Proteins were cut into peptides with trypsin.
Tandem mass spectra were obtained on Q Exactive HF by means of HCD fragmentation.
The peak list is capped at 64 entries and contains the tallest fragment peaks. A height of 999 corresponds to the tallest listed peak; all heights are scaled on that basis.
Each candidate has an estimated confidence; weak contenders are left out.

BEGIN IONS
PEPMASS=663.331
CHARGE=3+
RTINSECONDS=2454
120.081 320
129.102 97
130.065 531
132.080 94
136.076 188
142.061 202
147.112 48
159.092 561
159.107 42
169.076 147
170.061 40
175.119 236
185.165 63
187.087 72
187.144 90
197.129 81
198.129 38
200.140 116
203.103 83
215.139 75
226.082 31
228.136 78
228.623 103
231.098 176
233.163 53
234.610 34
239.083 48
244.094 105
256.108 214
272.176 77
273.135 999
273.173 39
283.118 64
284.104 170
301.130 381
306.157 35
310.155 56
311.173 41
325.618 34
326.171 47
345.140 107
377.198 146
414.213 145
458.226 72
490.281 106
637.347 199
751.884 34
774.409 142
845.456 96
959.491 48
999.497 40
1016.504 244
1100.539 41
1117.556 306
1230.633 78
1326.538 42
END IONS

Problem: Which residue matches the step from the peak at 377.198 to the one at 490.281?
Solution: gap=113.083; residue=leucine or isoleucine (L/I); residue mass=113.084

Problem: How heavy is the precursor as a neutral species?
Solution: 1986.971 Da. Working: subtract the proton mass 1.00728 from the m/z, then multiply by 3.

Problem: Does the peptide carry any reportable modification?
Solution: No, none to report.

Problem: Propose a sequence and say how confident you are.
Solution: NWLTENLTGNAHFLAMR (near certain, 99%)

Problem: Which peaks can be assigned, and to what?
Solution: y1 175.119; y2 306.157; y3 377.198; y4 490.281; y5 637.347; y6 774.409; y7 845.456; y8 959.491; y9 1016.504; y10 1117.556; y11 1230.633; b2 301.130; b3 414.213; y9-NH3 999.497; y10-NH3 1100.539; b2-H2O 283.118; b2-NH3 284.104; a2 273.135; int LT-CO 187.144; int LT-H2O 197.129; int NL-CO 200.140; int TE-CO 203.103; int LT 215.139; int EN-H2O 226.082; int NL 228.136; int TE 231.098; int EN 244.094; int TEN 345.140; int LTEN 458.226; Imm-F 120.081; Imm-W 159.092

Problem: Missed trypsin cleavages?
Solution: Zero.

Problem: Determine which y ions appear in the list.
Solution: y1, y2, y3, y4, y5, y6, y7, y8, y9, y10 and y11.

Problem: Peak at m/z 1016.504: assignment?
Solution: The ion observed at m/z 1016.504 is y9. It represents the last 9 residues (GNAHFLAMR), charge 1+.

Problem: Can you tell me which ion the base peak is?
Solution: m/z 273.135 represents a2, namely the first 2 residues (NW), charge 1+, minus CO.